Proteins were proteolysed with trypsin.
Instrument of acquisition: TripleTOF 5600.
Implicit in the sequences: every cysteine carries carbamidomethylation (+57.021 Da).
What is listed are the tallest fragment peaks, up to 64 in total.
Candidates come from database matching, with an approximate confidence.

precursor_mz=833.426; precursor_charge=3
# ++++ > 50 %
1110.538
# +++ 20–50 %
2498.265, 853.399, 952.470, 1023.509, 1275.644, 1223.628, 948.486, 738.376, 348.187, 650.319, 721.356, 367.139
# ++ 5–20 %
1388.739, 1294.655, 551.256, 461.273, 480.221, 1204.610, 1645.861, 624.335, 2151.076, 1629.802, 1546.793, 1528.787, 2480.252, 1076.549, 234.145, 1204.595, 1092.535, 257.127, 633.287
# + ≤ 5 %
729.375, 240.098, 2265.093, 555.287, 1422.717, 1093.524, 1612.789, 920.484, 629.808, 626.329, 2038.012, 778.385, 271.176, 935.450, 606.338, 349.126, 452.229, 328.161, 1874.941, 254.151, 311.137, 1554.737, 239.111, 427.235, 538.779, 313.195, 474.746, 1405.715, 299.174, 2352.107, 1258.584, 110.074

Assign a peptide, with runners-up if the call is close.
DNHIAVAGGIQQAISAVDNYLNSK
Est. probability: 99%
Close rivals: none in contention

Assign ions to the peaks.
234.15 -> y2, 328.16 -> internal QQA, 348.19 -> y3, 349.13 -> b3-H2O, 367.14 -> b3, 461.27 -> y4, 474.75 -> b10++, 480.22 -> b4, 538.78 -> b11++, 551.26 -> b5, 624.34 -> y5, 629.81 -> b13-NH3++, 633.29 -> b6-NH3, 650.32 -> b6, 721.36 -> b7, 729.38 -> b15-H2O++, 738.38 -> y6, 778.39 -> b8, 853.40 -> y7, 935.45 -> y8-NH3, 948.49 -> b10, 952.47 -> y8, 1023.51 -> y9, 1076.55 -> b11, 1092.54 -> y10-H2O, 1093.52 -> y10-NH3, 1110.54 -> y10, 1204.61 -> b12, 1223.63 -> y11, 1275.64 -> b13, 1294.66 -> y12, 1388.74 -> b14, 1405.72 -> y13-NH3, 1422.72 -> y13, 1528.79 -> b16-H2O, 1546.79 -> b16, 1645.86 -> b17, 1874.94 -> b19, 2038.01 -> b20, 2151.08 -> b21, 2265.09 -> b22, 2498.27 -> precursor

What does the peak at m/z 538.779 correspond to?
Assignment for m/z 538.779: b11++, i.e. the first 11 residues (DNHIAVAGGIQ), charge 2+.

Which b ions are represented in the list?
b3, b4, b5, b6, b7, b8, b10, b11, b12, b13, b14, b16, b17, b19, b20, b21 and b22.

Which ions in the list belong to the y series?
y2, y3, y4, y5, y6, y7, y8, y9, y10, y11, y12 and y13.